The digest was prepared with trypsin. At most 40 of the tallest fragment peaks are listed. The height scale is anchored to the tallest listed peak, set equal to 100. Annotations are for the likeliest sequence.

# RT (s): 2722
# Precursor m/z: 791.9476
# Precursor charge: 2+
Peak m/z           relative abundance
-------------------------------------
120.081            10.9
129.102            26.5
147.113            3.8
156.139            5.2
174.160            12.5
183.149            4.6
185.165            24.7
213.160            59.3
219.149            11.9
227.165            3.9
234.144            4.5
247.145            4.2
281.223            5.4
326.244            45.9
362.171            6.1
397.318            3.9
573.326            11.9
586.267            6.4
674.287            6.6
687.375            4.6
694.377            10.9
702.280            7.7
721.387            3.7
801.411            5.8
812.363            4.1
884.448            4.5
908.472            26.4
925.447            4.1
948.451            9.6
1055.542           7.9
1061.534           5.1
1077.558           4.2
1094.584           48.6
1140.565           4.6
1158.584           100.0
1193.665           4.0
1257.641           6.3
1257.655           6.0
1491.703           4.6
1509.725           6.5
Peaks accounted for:
mz,ion
147.113,y1
234.144,y2
573.326,y5
687.375,y6
801.411,y7
948.451,y8
1061.534,y9
1158.584,y10
1257.655,y11
213.160,b2
326.244,b3
129.102,y1-H2O
884.448,y8-CH4SO
1094.584,y10-CH4SO
1140.565,y10-H2O
185.165,a2
586.267,int(PLM(+15.99)NN)
Sequence: VLLVPLM(+15.99)NNPELSK
Assignment confidence: 99%
Not ruled out: none close
PTMs: oxidation on M7
Elemental formula: C71H123N17O21S
Monoisotopic mass: 1581.8800 Da
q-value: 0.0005
Observed mass: 1581.881 Da
Stretches of unproven order: V1-L2, P10-L12